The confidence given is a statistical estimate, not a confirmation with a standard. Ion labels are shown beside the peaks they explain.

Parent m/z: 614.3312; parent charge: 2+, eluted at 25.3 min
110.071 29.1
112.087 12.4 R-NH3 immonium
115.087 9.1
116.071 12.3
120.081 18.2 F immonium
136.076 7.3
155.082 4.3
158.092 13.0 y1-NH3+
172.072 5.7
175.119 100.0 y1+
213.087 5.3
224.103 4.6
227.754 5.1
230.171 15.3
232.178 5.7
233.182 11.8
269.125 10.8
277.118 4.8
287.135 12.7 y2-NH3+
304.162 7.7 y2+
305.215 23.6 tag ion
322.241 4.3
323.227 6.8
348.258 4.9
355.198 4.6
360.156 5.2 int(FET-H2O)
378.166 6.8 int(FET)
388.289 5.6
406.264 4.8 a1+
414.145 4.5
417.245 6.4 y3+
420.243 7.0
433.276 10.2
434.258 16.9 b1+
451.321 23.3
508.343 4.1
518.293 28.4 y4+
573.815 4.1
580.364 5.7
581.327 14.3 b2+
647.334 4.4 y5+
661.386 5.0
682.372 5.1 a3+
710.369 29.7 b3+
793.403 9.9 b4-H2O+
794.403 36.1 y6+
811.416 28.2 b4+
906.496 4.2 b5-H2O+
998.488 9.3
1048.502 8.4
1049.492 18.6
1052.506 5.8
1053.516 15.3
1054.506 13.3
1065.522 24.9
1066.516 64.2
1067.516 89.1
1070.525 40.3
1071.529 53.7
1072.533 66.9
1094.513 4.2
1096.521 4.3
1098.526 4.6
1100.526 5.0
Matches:
* [+304.2071]-EFETIER: 0.99
Mods: a TMTpro tag on the N-terminus
Precursor error: +0.9 ppm
Bonds covered: 6 of 6
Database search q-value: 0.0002
Measured neutral mass: 1226.648 Da
Order not fixed by the main ion series: none

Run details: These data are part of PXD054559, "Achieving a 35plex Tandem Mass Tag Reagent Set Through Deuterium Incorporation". The sample was sourced from Homo sapiens. Recorded for this sample: material: cells. Enzyme used for proteolysis: trypsin. Method used for fragmentation: HCD.